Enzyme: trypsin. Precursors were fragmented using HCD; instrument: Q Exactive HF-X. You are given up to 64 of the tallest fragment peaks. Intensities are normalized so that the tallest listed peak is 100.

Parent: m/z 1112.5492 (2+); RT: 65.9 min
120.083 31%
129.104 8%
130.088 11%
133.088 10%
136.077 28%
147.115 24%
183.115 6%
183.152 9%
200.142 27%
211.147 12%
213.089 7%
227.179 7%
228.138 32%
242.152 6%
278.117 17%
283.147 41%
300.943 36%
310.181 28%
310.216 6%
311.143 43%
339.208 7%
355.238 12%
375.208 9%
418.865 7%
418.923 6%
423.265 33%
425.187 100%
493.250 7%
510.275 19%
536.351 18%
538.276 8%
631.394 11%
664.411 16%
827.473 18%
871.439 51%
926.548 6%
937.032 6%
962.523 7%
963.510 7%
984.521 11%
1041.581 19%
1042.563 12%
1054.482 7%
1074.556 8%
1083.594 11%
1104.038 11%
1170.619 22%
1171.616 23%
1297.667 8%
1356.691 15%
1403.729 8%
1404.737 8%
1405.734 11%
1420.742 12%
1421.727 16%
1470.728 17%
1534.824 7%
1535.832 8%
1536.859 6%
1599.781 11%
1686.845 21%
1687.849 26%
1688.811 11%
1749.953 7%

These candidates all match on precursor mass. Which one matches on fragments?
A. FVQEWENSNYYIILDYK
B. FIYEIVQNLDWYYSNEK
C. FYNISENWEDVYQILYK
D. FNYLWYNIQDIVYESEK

C, which is FYNISENWEDVYQILYK.

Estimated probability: 0.99
Fragment ions:
m/z 425.187: b3
m/z 311.143: b2
m/z 283.147: a2
m/z 423.265: y3
m/z 228.138: NI internal
m/z 120.083: F immonium
m/z 310.181: y2
m/z 136.077: Y immonium
m/z 200.142: NI-CO internal
m/z 147.115: y1
m/z 1171.616: y9 isotope
m/z 1170.619: y9
m/z 510.275: a4
m/z 1041.581: y8
m/z 536.351: y4
m/z 827.473: y6
m/z 1470.728: y11
m/z 278.117: YN internal
m/z 664.411: y5
m/z 1356.691: y10
m/z 355.238: QIL internal
m/z 130.088: y1-NH3
m/z 1104.038: precursor-NH3++
m/z 1599.781: y12
m/z 538.276: b4
m/z 129.104: y1-H2O
m/z 1054.482: b8
m/z 227.179: IL internal
m/z 926.548: y7
m/z 242.152: QI internal